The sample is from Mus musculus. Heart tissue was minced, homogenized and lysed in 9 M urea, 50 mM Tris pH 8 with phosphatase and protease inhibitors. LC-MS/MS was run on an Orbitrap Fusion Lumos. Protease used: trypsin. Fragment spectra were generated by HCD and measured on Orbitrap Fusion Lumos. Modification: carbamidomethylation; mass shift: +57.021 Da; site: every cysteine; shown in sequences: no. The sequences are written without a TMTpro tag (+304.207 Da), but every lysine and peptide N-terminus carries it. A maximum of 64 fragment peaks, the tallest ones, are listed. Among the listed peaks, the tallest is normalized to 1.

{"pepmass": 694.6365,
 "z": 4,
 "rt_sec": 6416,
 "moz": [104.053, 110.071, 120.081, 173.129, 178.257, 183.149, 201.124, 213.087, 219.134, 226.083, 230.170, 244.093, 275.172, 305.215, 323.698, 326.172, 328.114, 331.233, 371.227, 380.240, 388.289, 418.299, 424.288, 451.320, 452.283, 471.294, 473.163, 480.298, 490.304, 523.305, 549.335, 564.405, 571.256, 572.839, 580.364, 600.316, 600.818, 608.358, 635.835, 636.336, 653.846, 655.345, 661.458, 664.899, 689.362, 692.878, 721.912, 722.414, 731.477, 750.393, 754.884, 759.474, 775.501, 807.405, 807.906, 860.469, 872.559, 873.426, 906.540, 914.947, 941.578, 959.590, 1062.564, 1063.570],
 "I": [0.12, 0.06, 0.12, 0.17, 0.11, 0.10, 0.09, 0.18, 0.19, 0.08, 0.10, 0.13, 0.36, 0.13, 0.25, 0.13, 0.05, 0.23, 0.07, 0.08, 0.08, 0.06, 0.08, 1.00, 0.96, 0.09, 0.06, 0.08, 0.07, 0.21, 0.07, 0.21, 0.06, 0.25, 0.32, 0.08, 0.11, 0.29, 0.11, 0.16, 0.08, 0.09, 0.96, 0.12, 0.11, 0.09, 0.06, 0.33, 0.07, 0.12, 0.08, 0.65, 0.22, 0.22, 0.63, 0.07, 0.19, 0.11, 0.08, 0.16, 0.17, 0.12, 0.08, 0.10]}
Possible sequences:
  FPPLISINENDPDLMNPIK | firm
PTMs: only the fixed ones
Theoretical neutral mass: 2774.5174 Da
Precursor mass error: -0.2 ppm
Backbone bonds with an ion: 10 of 18
Observed mass: 2774.517 Da
Order taken from the database: P3-L4, I7-L14
Marked peaks:
Imm-M	104.053
Imm-F	120.081
internal-IS-CO	173.129
internal-IS	201.124
internal-DP	213.087
internal-NE-H2O	226.083
internal-NE	244.093
intact tag	305.215
internal-PDL	326.172
internal-DPD	328.114
y3^2	331.233
a1	424.288
y1	451.320
b1	452.283
internal-NEND	473.163
b2	549.335
y2	564.405
internal-PDLMN	571.256
y3	661.458
a4	731.477
b4	759.474
y4	775.501
b5	872.559
y5	906.540
b6-H2O	941.578
b6	959.590